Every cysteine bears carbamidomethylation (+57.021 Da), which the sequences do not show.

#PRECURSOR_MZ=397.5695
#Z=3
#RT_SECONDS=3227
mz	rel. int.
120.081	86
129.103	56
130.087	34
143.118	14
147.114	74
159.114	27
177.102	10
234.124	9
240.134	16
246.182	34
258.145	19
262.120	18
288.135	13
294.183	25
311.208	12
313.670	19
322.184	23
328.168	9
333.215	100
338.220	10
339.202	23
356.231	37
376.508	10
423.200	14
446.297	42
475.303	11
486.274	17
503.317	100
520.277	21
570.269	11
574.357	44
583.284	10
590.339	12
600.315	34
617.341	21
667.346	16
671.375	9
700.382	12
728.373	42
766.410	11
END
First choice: KLNFNAGLSVK
Reliability: very strong
Alternative assignments: none close
Mods: none; Monoisotopic mass: 1189.6819 Da; Precursor mass error: +4.0 ppm; Backbone bonds with an ion: 7 of 10; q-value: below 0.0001
Fragment ions: 120.081 (imm(F)), 129.103 (y_1-H2O), 130.087 (y_1-NH3), 147.114 (y_1), 234.124 (internal NF-CO), 240.134 (internal GLS-H2O), 246.182 (y_2), 258.145 (internal GLS), 262.120 (internal NF), 333.215 (y_3), 338.220 (b_3-H2O), 339.202 (b_3-NH3), 356.231 (b_3), 446.297 (y_4), 486.274 (b_4-NH3), 503.317 (y_5), 574.357 (y_6), 600.315 (b_5-NH3), 617.341 (b_5), 671.375 (y_7-NH3), 728.373 (b_7-NH3)

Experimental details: Digestion enzyme: trypsin. The peptide ions were fragmented by HCD; the mass spectrometer was Orbitrap Fusion Lumos.